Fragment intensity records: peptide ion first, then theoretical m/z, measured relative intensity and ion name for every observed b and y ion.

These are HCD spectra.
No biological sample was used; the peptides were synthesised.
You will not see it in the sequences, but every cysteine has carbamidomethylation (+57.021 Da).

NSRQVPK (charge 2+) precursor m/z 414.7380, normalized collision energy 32
147.113 <180> "y1"
202.082 <10> "b2"
243.625 <100> "b4^2+"
244.166 <830> "y2"
293.159 <40> "b5^2+"
341.685 <20> "b6^2+"
343.234 <20> "y3"
357.716 <40> "y6^2+"
358.183 <110> "b3"
486.242 <500> "b4"
585.310 <1000> "b5"
627.394 <30> "y5"
714.426 <50> "y6"

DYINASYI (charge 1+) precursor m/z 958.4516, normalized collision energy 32
132.102 <10> "y1"
279.098 <1000> "b2"
295.165 <190> "y2"
382.197 <40> "y3"
392.182 <380> "b3"
453.234 <10> "y4"
506.225 <150> "b4"
577.262 <430> "b5"
664.294 <50> "b6"
827.357 <10> "b7"

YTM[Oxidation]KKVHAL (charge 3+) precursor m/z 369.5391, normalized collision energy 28
132.102 <273> "y1"
203.139 <227> "y2"
265.118 <68> "b2"
340.198 <136> "y3"
421.749 <205> "y7^2+"
439.266 <91> "y4"
452.739 <159> "b7^2+"
472.273 <1000> "y8^2+"
488.258 <114> "b8^2+"
567.361 <136> "y5"
695.456 <250> "y6"

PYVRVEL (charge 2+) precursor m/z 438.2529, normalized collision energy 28
132.102 <50> "y1"
258.650 <20> "b4^2+"
261.123 <130> "b2"
308.184 <10> "b5^2+"
372.706 <150> "b6^2+"
516.314 <110> "y4"
615.382 <720> "y5"
744.404 <80> "b6"
778.446 <1000> "y6"

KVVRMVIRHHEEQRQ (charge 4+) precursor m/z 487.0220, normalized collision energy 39
147.076 <50> "y1"
303.178 <70> "y2"
413.694 <120> "y6^2+"
431.236 <130> "y3"
482.223 <50> "y7^2+"
491.821 <30> "b8^2+"
505.617 <20> "b12^3+"
540.283 <30> "y12^3+"
548.303 <40> "b13^3+"
560.279 <140> "y4"
573.306 <330> "y13^3+"
600.337 <30> "b14^3+"
606.329 <1000> "y14^3+"
616.816 <50> "y9^2+"
628.880 <20> "b10^2+"
666.350 <50> "y10^2+"
689.321 <130> "y5"
731.870 <100> "y11^2+"
757.922 <40> "b12^2+"
826.380 <50> "y6"
963.439 <40> "y7"